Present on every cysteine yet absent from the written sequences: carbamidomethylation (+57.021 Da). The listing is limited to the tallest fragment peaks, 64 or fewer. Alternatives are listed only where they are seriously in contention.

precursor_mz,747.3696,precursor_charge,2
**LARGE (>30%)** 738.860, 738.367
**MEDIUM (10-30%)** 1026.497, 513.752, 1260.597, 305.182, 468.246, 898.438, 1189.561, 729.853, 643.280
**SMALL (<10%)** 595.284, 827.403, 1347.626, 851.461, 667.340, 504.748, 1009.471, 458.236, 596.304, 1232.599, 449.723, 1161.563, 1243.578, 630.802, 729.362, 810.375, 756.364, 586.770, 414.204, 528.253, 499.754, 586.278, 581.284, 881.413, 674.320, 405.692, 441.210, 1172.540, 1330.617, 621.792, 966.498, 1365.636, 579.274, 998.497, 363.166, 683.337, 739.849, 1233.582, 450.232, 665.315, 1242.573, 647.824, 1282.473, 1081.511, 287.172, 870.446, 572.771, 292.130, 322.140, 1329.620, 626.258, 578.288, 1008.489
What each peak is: 305.182 y3 | 468.246 y4 | 596.304 y5 | 667.340 y6 | 851.461 y8 | 966.498 y9 | 1081.511 y10 | 647.824 y12²⁺ | 683.337 y13²⁺ | 528.253 b5 | 643.280 b6 | 756.364 b7 | 827.403 b8 | 414.204 b8²⁺ | 898.438 b9 | 449.723 b9²⁺ | 1026.497 b10 | 513.752 b10²⁺ | 1189.561 b11 | 595.284 b11²⁺ | 1260.597 b12 | 630.802 b12²⁺ | 1347.626 b13 | 674.320 b13²⁺ | 287.172 y3-H2O | 450.232 y4-H2O | 578.288 y5-H2O | 579.274 y5-NH3 | 626.258 b6-NH3 | 810.375 b8-NH3 | 405.692 b8-NH3²⁺ | 881.413 b9-NH3 | 441.210 b9-NH3²⁺ | 1008.489 b10-H2O | 1009.471 b10-NH3 | 504.748 b10-H2O²⁺ | 1172.540 b11-NH3 | 586.278 b11-H2O²⁺ | 586.770 b11-NH3²⁺ | 1243.578 b12-NH3 | 621.792 b12-H2O²⁺ | 1329.620 b13-H2O | 665.315 b13-H2O²⁺ | 870.446 a9 | 998.497 a10 | 1161.563 a11 | 1232.599 a12 | 738.860 prec-NH3²⁺ | 292.130 int QY | 322.140 int YAS | 363.166 int AQY
Suggested sequence: QAGRDDLAAQYASK
Certainty: 0.99
Theoretical neutral mass: 1492.7270 Da | Error: -1.6 ppm | Intensity explained: 79% | Backbone bonds with an ion: 12 of 13 | Protein: PspA/IM30 family protein (MXAN_5703, Q1D0I2) | Organism: Myxococcus xanthus | Measured neutral mass: 1492.725 Da | Termini: one end was not made by the enzyme | Residues the ladder does not order: G3-R4

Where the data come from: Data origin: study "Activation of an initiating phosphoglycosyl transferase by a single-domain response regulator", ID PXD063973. The sample was sourced from Myxococcus xanthus DK 1622. The sample: strain: DK1622 background; material: cells. For digestion, trypsin was used. How were the spectra acquired? On Orbitrap Exploris 480, using HCD.